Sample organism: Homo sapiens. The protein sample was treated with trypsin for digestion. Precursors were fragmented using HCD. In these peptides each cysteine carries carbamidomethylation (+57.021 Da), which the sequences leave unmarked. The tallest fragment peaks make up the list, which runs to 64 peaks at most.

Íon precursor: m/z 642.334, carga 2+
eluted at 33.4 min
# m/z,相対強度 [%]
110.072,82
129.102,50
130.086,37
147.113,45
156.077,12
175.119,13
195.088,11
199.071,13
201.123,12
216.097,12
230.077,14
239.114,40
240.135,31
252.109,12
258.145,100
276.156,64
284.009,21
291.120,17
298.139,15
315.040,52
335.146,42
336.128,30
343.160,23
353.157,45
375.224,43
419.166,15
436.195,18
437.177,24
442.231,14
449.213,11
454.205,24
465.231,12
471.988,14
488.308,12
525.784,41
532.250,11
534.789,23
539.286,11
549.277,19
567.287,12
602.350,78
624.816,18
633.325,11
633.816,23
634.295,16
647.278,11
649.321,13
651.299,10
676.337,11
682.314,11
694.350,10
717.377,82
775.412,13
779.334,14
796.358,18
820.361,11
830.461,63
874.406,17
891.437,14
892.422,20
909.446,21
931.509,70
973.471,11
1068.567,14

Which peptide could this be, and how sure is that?
TNHTLN[Deamidated]NLVEK
Posterior probability: 98%

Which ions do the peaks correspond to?
immonium H (110.072) | y(1)-H2O (129.102) | y(1)-NH3 (130.086) | y(1) (147.113) | b(2)-NH3 (199.071) | b(2) (216.097) | N[Deamidated]N internal (230.077) | HT internal (239.114) | NH internal (252.109) | y(2)-H2O (258.145) | y(2) (276.156) | b(3)-H2O (335.146) | b(3)-NH3 (336.128) | LN[Deamidated]N internal (343.160) | b(3) (353.157) | y(3) (375.224) | b(4)-H2O (436.195) | b(4)-NH3 (437.177) | N[Deamidated]NLV internal (442.231) | b(4) (454.205) | y(4) (488.308) | y(9)-H2O^2 (525.784) | y(9)^2 (534.789) | b(5)-H2O (549.277) | b(5) (567.287) | y(5) (602.350) | precursor-H2O^2 (633.325) | precursor-NH3^2 (633.816) | b(6) (682.314) | y(6) (717.377) | b(7)-NH3 (779.334) | b(7) (796.358) | y(7) (830.461) | b(8)-H2O (891.437) | b(8)-NH3 (892.422) | b(8) (909.446) | y(8) (931.509) | y(9) (1068.567)

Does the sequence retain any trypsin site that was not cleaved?
There are none.